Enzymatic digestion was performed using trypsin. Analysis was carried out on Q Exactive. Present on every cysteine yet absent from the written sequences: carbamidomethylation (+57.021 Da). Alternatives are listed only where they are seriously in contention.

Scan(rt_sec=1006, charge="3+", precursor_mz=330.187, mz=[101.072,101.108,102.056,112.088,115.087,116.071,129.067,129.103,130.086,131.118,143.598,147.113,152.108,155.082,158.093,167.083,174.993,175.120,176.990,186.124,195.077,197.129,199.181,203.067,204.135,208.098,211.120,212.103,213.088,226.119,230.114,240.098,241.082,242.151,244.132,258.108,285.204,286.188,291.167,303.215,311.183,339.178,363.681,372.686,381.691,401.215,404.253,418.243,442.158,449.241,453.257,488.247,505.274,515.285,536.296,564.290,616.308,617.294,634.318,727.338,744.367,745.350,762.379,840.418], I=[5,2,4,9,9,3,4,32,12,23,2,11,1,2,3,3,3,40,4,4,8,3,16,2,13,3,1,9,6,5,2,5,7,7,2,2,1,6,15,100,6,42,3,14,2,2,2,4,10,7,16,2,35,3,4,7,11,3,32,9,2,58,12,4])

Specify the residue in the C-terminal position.
R = arginine.

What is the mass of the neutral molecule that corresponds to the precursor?
The m/z less the proton mass (1.00728), all multiplied by 3, is 987.539 Da.

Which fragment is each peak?
175.120	y1 +R
303.215	y2 +K
418.243	y3 +D
505.274	y4 +S
634.318	y5 +E
762.379	y6 +Q
381.691	y6(2+)
158.093	y1-NH3
285.204	y2-H2O
286.188	y2-NH3
143.598	y2-NH3(2+)
401.215	y3-NH3
488.247	y4-NH3
616.308	y5-H2O
617.294	y5-NH3
744.367	y6-H2O
745.350	y6-NH3
372.686	y6-H2O(2+)
199.181	a2
203.067	int(SD)
230.114	int(QE-CO)
240.098	int(QE-H2O)
242.151	int(LQ)
244.132	int(DK)
258.108	int(QE)
101.072	Q immonium
101.108	K immonium
102.056	E immonium
112.088	R-NH3 immonium

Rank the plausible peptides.
LLQESDKR
Reliability: high, 99%